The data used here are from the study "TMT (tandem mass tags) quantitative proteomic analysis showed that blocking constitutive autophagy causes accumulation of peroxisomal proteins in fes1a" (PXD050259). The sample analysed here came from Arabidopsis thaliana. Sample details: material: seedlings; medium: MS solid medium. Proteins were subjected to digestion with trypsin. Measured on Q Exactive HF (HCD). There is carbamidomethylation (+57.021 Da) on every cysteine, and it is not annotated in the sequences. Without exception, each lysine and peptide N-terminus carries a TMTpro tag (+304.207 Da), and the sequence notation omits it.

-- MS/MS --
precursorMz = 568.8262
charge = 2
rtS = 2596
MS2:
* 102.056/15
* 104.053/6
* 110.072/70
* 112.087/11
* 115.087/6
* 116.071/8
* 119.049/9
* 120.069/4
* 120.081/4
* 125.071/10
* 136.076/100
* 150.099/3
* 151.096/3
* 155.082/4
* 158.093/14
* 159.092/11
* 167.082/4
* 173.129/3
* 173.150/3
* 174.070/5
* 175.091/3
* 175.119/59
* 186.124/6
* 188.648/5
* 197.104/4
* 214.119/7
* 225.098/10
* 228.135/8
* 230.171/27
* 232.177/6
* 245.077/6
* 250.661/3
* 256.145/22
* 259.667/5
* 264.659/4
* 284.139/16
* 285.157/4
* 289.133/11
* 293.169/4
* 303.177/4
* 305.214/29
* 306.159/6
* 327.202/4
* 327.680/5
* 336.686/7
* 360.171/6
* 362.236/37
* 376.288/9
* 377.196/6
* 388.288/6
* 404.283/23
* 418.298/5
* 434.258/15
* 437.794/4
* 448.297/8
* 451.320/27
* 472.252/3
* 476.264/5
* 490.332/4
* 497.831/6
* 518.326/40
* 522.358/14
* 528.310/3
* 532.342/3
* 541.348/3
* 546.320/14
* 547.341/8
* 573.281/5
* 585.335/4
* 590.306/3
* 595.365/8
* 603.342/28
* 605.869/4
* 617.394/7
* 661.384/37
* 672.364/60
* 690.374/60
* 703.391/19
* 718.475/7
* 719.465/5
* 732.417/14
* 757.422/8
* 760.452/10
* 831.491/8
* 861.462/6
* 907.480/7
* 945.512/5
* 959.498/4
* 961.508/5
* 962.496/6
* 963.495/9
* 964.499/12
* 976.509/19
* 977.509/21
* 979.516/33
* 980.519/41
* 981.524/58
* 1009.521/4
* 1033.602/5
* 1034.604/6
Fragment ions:
m/z 102.056: immonium E
m/z 104.053: immonium M
m/z 112.087: immonium R-NH3
m/z 158.093: y1-NH3
m/z 175.119: y1
m/z 289.133: y2-NH3
m/z 305.214: whole tag
m/z 306.159: y2
m/z 360.171: y3-NH3
m/z 377.196: y3
m/z 434.258: b1
m/z 476.264: y4
m/z 547.341: b2
m/z 573.281: y5-NH3
m/z 590.306: y5
m/z 661.384: b3
m/z 703.391: y6
m/z 760.452: b4
m/z 831.491: b5
m/z 945.512: b6-NH3
Call: ELNVAMR [99%]
Modified residues: only the fixed ones
Formula: C42[13C]7H86N12[15N]2O14S
Calculated monoisotopic mass: 1135.6344 Da
Precursor mass error: +3.0 ppm
Explained intensity: 21%
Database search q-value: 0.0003
Measured neutral mass: 1135.638 Da
Stretches of unproven order: none
Likely also present: VNVDESHSLDRPGLK, 4+, precursor 569.32. Ions: y1 451.320, b2 518.326, b3 617.394, y4 718.475, b4 732.417, b5 861.462